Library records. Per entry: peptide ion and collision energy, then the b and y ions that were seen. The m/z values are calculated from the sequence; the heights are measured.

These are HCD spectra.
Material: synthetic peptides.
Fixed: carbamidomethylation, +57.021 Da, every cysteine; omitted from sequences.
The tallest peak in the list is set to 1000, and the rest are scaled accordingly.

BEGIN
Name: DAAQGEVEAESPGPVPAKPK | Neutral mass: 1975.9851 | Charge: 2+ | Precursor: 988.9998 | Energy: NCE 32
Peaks
147.113(30) y1
187.071(380) b2
244.166(460) y2
258.108(330) b3
372.261(130) y3
386.167(200) b4
443.188(150) b5
443.298(30) y4
540.350(1000) y5
572.231(310) b6
671.299(150) b7
703.388(30) y14²⁺
736.472(60) y7
793.493(110) y8
796.420(100) y16²⁺
800.342(80) b8
860.449(50) y17²⁺
871.379(40) b9
890.546(780) y9
895.968(80) y18²⁺
931.486(30) y19²⁺
977.578(440) y10
1000.422(70) b10
1087.454(60) b11
1106.620(290) y11
1177.658(480) y12
1306.700(570) y13
1405.769(420) y14
1437.649(40) b15
1534.811(70) y15
1591.833(350) y16
END

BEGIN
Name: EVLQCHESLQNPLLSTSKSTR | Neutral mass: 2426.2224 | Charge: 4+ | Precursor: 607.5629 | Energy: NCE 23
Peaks
229.118(111) b2
363.880(167) y10³⁺
401.895(56) y11³⁺
444.581(83) y12³⁺
482.275(28) y13³⁺
545.317(806) y10²⁺
599.987(56) y16³⁺
602.338(778) y11²⁺
653.330(639) y17³⁺
666.367(417) y12²⁺
679.373(56) y6
696.016(528) y18³⁺
722.910(83) y13²⁺
733.711(1000) y19³⁺
766.405(83) y7
879.489(28) y8
END

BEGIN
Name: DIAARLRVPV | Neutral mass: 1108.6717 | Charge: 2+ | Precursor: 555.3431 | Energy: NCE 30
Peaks
215.139(260) y2
229.118(80) b2
300.155(40) b3
314.207(30) y3
398.743(160) b7²⁺
405.769(10) y7²⁺
441.288(60) y8²⁺
448.277(130) b8²⁺
470.309(10) y4
496.804(20) b9²⁺
497.830(1000) y9²⁺
527.294(30) b5
583.393(60) y5
796.479(10) b7
END

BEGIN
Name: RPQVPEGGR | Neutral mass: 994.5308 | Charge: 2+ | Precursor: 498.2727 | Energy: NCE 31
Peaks
175.119(230) y1
254.161(50) b2
289.162(800) y3
382.220(50) b3
420.222(190) y8²⁺
481.288(450) b4
515.257(300) y5
614.326(150) y6
707.383(750) b6
742.384(100) y7
764.405(130) b7
821.426(300) b8
839.437(1000) y8
END

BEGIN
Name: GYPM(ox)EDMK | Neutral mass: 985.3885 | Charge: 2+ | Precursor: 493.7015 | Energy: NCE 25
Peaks
147.113(10) y1
221.092(100) b2
278.153(150) y2
383.659(1000) y6²⁺
522.223(10) y4
669.258(30) y5
766.311(560) y6
END

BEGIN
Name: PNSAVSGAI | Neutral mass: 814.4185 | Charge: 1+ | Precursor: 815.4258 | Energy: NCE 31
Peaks
132.102(20) y1
203.139(20) y2
212.103(380) b2
260.160(20) y3
299.135(520) b3
347.193(50) y4
370.172(1000) b4
446.261(20) y5
469.241(360) b5
556.273(80) b6
604.330(20) y7
613.294(70) b7
684.331(140) b8
END